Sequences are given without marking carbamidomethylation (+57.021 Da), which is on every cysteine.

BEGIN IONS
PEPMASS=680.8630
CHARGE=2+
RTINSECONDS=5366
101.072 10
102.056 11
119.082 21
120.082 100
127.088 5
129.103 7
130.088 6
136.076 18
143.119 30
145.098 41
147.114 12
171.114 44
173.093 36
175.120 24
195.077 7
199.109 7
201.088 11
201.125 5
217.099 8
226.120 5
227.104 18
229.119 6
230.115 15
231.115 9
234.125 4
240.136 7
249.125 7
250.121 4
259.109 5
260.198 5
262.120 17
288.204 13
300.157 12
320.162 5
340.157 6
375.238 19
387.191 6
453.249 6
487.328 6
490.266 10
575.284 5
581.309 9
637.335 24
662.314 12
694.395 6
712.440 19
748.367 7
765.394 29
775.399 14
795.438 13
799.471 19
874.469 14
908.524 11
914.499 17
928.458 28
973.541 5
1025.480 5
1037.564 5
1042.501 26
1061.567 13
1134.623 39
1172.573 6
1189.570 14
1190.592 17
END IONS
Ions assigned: y1 147.114 | y2 260.198 | y4 487.328 | y6 712.440 | y7 799.471 | y8 914.499 | y9 1061.567 | b2 171.114 | b3 300.157 | y1-H2O 129.103 | y1-NH3 130.088 | a2 143.119 | internal PQNL 453.249 | Q immonium 101.072 | E immonium 102.056 | F immonium 120.082
Best candidate: VAEFDSPQNLLK (confidence 99%)
PTMs: none; Matched intensity: 33%; Backbone bonds with an ion: 8 of 11; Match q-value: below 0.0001; Taxon: Candida albicans; Precursor neutral mass: 1359.711 Da; Order not shown by the fragments: V1-A2, P7-Q8, N9-L10
Likely interfering peptide: TAFNYQFDSIR, 2+, precursor 681.33. Ions: b2 173.093 | y1 175.120 | y2 288.204 | b3 320.162 | y3 375.238 | y4 490.266 | y5 637.335 | y6 765.394 | y7 928.458 | y8 1042.501 | y9 1189.570

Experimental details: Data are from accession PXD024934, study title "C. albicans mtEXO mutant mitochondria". The sample is from Candida albicans. Sample details: material: isolated mitochondria; extract: FASP trypsin digest. Proteins were digested with trypsin. Run on LTQ Orbitrap Elite, fragmented with HCD.